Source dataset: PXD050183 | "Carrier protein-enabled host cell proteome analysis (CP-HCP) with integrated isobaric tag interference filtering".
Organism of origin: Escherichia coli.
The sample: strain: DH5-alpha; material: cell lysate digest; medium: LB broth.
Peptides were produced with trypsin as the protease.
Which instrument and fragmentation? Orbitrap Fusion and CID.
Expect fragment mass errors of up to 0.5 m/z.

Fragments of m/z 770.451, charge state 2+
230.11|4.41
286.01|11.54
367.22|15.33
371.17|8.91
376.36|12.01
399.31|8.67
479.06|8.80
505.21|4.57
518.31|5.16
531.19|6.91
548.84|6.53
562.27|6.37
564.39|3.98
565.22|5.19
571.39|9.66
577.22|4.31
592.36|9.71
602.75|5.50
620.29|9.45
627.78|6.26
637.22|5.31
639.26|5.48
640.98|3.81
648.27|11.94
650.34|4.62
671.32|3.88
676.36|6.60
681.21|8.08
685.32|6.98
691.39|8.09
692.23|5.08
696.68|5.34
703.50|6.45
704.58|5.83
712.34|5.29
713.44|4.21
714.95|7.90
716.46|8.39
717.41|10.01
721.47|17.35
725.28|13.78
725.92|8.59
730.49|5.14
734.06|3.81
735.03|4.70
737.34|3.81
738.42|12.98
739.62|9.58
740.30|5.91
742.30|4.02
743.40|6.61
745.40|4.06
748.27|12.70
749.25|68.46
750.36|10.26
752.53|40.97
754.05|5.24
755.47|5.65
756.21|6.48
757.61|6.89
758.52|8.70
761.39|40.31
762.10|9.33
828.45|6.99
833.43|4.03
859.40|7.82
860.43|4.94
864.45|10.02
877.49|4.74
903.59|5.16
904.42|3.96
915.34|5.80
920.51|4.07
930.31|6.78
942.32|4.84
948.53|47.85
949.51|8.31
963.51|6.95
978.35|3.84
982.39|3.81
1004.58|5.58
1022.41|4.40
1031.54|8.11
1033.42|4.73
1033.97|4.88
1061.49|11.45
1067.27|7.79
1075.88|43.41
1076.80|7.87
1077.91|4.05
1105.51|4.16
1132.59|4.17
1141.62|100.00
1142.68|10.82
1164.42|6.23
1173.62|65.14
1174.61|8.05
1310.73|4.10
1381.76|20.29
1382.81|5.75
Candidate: (+229.16)-HPLVMGNWK(+229.16) - highly likely
PTMs: a TMT 6/10/11-plex tag on the N-terminus and a TMT 6/10/11-plex tag on K9; Chemical formula: C66[13C]8H116N16[15N]2O15S; Calculated monoisotopic mass: 1538.8797 Da; Taxon: Escherichia coli; Measured neutral mass: 1538.887 Da; Order not fixed by the main ion series: P2-L3, V4-N7
Explained peaks: 367.22 b1, 376.36 y1, 562.27 y2, 716.46 y4-17, 761.39 parent-18^2, 864.45 y5 or b6, 963.51 y6, 1173.62 y8, 1174.61 y8 13C